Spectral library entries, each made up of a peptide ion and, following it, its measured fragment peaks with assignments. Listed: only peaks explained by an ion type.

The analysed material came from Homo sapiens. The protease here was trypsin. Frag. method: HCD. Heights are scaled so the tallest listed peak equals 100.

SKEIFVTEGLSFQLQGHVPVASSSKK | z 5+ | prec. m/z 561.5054
Ion at 120.081, int. 95 <imm(F)>
Ion at 129.103, int. 75 <y1-H2O>
Ion at 147.113, int. 11 <y1>
Ion at 216.134, int. 14 <b2>
Ion at 288.119, int. 29 <int. TEG>
Ion at 294.157, int. 10 <int. GHV>
Ion at 323.144, int. 7 <int. QGH>
Ion at 327.165, int. 7 <b3-H2O>
Ion at 402.234, int. 14 <y8++>
Ion at 430.265, int. 8 <a4>
Ion at 449.274, int. 11 <y4>
Ion at 458.263, int. 14 <b4>
Ion at 536.305, int. 29 <y5>
Ion at 589.335, int. 10 <y6-H2O>
Ion at 605.330, int. 36 <b5>
Ion at 607.341, int. 47 <y6>
Ion at 669.388, int. 14 <y13++>
Ion at 704.392, int. 16 <b6>
Ion at 724.892, int. 35 <y14-NH3++>
Ion at 733.406, int. 11 <y14++>
Ion at 733.910, int. 12 <y14++ isotope>
Ion at 803.462, int. 100 <y8>
Ion at 806.943, int. 29 <y15++>
Ion at 850.462, int. 47 <y16++>
Posterior probability: 0.99

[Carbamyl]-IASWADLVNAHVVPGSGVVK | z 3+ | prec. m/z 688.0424
Ion at 129.102, int. 93 <a1>
Ion at 130.086, int. 8 <y1-NH3>
Ion at 147.113, int. 14 <y1>
Ion at 157.097, int. 70 <b1>
Ion at 159.092, int. 43 <imm(W)>
Ion at 197.129, int. 26 <int. VP>
Ion at 201.124, int. 8 <int. DL-CO>
Ion at 228.134, int. 55 <b2>
Ion at 229.118, int. 7 <int. DL>
Ion at 229.156, int. 14 <y2-NH3>
Ion at 246.125, int. 9 <int. SW-CO>
Ion at 246.180, int. 13 <y2>
Ion at 256.165, int. 14 <int. GVV>
Ion at 274.118, int. 8 <int. SW>
Ion at 297.156, int. 14 <b3-H2O>
Ion at 315.166, int. 12 <b3>
Ion at 328.221, int. 8 <y3-NH3>
Ion at 398.204, int. 9 <int. PGSGV>
Ion at 483.234, int. 11 <b4-H2O>
Ion at 486.235, int. 7 <int. WADL>
Ion at 489.789, int. 12 <y10++>
Ion at 582.332, int. 12 <y12++>
Ion at 631.861, int. 14 <y13++>
Ion at 643.379, int. 100 <y7>
Ion at 742.444, int. 39 <y8>
Ion at 745.914, int. 47 <y15++>
Ion at 781.439, int. 77 <y16++>
Ion at 841.507, int. 11 <y9>
Ion at 874.463, int. 24 <y17++>
Ion at 917.994, int. 36 <y18++>
Ion at 953.522, int. 25 <y19++>
Ion at 978.571, int. 37 <y10>
Ion at 1049.611, int. 12 <y11>
Ion at 1163.645, int. 13 <y12>
Posterior probability: 0.99

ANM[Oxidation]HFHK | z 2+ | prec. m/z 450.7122
Ion at 110.072, int. 53 <imm(H)>
Ion at 129.103, int. 100 <y1-H2O>
Ion at 130.087, int. 57 <y1-NH3>
Ion at 147.113, int. 52 <y1>
Ion at 169.061, int. 31 <b2-NH3>
Ion at 186.088, int. 47 <b2>
Ion at 266.162, int. 78 <y2-H2O>
Ion at 284.173, int. 45 <y2>
Ion at 326.173, int. 9 <y5-CH4SO++>
Ion at 358.172, int. 9 <y5++>
Ion at 406.185, int. 27 <b4-CH4SO>
Ion at 406.679, int. 9 <y6-NH3++>
Ion at 413.229, int. 14 <y3-H2O>
Ion at 418.714, int. 16 <p-CH4SO++>
Ion at 431.243, int. 33 <y3>
Ion at 441.710, int. 10 <p-H2O++>
Ion at 553.255, int. 27 <b5-CH4SO>
Ion at 568.299, int. 32 <y4>
Ion at 589.253, int. 9 <a5>
Ion at 617.250, int. 27 <b5>
Ion at 651.334, int. 41 <y5-CH4SO>
Ion at 690.312, int. 16 <b6-CH4SO>
Ion at 715.335, int. 16 <y5>
Posterior probability: 0.99

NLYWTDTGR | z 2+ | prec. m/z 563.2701
Ion at 136.076, int. 37 <imm(Y)>
Ion at 158.092, int. 3 <y1-NH3>
Ion at 159.092, int. 4 <imm(W)>
Ion at 175.119, int. 13 <y1>
Ion at 200.139, int. 84 <a2>
Ion at 228.134, int. 24 <b2>
Ion at 232.140, int. 3 <y2>
Ion at 322.154, int. 5 <int. YW-CO>
Ion at 333.188, int. 43 <y3>
Ion at 350.148, int. 3 <int. YW>
Ion at 374.172, int. 3 <b3-NH3>
Ion at 391.197, int. 30 <b3>
Ion at 448.214, int. 11 <y4>
Ion at 532.235, int. 3 <y5-NH3>
Ion at 549.264, int. 40 <y5>
Ion at 735.342, int. 83 <y6>
Ion at 898.403, int. 100 <y7>
Posterior probability: 0.99

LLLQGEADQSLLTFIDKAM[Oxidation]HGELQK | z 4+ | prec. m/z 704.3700
Ion at 101.071, int. 39 <imm(Q)>
Ion at 102.056, int. 21 <imm(E)>
Ion at 110.072, int. 23 <imm(H)>
Ion at 120.081, int. 79 <imm(F)>
Ion at 129.102, int. 93 <y1-H2O>
Ion at 130.086, int. 17 <y1-NH3>
Ion at 147.112, int. 23 <y1>
Ion at 199.180, int. 100 <a2>
Ion at 227.175, int. 78 <b2>
Ion at 257.160, int. 14 <y2-H2O>
Ion at 258.145, int. 14 <y2-NH3>
Ion at 300.155, int. 11 <int. GEL>
Ion at 340.258, int. 12 <b3>
Ion at 388.254, int. 15 <y3>
Ion at 574.318, int. 17 <y5>
Ion at 643.326, int. 17 <y11++>
Ion at 684.864, int. 13 <y12-CH4SO++>
Ion at 711.374, int. 15 <y6>
Ion at 716.862, int. 20 <y12++>
Ion at 735.385, int. 18 <y13-CH4SO++>
Ion at 767.390, int. 31 <y13++>
Ion at 823.926, int. 15 <y14++>
Ion at 824.434, int. 18 <y14++ isotope>
Ion at 865.448, int. 14 <y8-CH4SO>
Ion at 929.445, int. 12 <y8>
Ion at 1037.514, int. 13 <b10-H2O>
Ion at 1172.561, int. 11 <y10>
Posterior probability: 0.90